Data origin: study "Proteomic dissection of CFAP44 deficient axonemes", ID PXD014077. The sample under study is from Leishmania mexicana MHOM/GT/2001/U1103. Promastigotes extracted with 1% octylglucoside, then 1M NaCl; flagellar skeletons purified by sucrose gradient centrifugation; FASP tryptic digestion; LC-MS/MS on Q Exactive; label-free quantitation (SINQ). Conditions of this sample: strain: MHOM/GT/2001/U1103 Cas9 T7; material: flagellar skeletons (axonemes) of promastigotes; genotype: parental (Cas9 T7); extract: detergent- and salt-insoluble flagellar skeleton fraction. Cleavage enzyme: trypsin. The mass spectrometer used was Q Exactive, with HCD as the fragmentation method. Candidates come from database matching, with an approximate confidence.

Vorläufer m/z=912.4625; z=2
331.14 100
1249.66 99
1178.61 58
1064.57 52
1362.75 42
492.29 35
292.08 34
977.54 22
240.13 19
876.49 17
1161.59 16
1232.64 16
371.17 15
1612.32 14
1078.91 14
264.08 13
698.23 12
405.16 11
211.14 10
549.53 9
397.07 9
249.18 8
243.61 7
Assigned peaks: 492.29 is y4+ | 876.49 is y8+ | 977.54 is y9+ +T | 1064.57 is y10+ +S | 1178.61 is y11+ +N | 1249.66 is y12+ +A | 1362.75 is y13+ +I | 331.14 is b3+ +AVC[Carbamidomethyl] | 1161.59 is y11-NH3+ | 1232.64 is y12-NH3+ | 264.08 is int C[Carbamidomethyl]M-CO | 292.08 is int C[Carbamidomethyl]M | 405.16 is int C[Carbamidomethyl]MI
Possible identities:
1. AVC[Carbamidomethyl]MIANSTAIAEVFAR | 0.99
Molecular formula: C78H130N22O24S2 | Monoisotopic mass: 1822.9070 Da | Explained intensity: 82% | Neutral mass: 1822.910 Da | Order not shown by the fragments: A1-C3, A10-E13, V14-R17